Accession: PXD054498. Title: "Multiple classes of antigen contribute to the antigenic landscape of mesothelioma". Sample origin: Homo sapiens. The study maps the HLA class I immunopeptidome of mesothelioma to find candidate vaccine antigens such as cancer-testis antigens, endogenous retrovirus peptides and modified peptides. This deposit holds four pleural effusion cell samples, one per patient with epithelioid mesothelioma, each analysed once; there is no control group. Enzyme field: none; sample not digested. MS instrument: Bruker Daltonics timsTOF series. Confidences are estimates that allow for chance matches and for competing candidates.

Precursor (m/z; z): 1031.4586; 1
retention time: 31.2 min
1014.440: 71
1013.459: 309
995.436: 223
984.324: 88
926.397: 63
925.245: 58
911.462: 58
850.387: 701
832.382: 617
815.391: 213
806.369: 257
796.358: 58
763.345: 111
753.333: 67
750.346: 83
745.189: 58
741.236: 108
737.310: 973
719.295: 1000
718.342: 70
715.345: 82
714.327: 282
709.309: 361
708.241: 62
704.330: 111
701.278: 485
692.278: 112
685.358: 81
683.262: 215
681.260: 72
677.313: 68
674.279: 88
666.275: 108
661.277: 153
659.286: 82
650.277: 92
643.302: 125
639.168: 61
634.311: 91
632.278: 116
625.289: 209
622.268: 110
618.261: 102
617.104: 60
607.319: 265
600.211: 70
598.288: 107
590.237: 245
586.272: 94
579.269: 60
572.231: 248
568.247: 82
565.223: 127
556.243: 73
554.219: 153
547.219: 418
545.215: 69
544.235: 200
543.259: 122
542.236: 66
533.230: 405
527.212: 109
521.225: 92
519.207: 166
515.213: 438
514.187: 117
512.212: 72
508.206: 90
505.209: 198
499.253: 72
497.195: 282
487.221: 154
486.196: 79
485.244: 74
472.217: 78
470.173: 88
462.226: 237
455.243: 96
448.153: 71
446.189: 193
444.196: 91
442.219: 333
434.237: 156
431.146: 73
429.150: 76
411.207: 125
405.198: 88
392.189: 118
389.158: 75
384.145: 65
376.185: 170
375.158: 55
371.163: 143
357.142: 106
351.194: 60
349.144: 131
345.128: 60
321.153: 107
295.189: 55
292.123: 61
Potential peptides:
1. SETAGSGFLY: almost certain, 99%
Elemental formula: C46H66N10O17; Monoisotopic mass: 1030.4607 Da; Precursor mass error: -9.1 ppm; Intensity explained: 45%; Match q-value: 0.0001; From protein: Ubiquitin carboxyl-terminal hydrolase 32 (USP32, Q8NFA0); Location: 472-481; Protein's organism: Homo sapiens; Observed mass: 1030.451 Da; Residues whose order the peaks leave open: S1-E2
Fragment matches:
292.123  internal SGF
349.144  internal GSGF
389.158  b4
442.219  y3
446.189  b5
499.253  y4
515.213  b6-H2O
533.230  b6
572.231  b7-H2O
586.272  y5
590.237  b7
625.289  y6-H2O
643.302  y6
709.309  a8
714.327  y7
719.295  b8-H2O
737.310  b8
815.391  y8
832.382  b9-H2O
850.387  b9
926.397  y9-H2O
1013.459  precursor-H2O
1014.440  precursor-NH3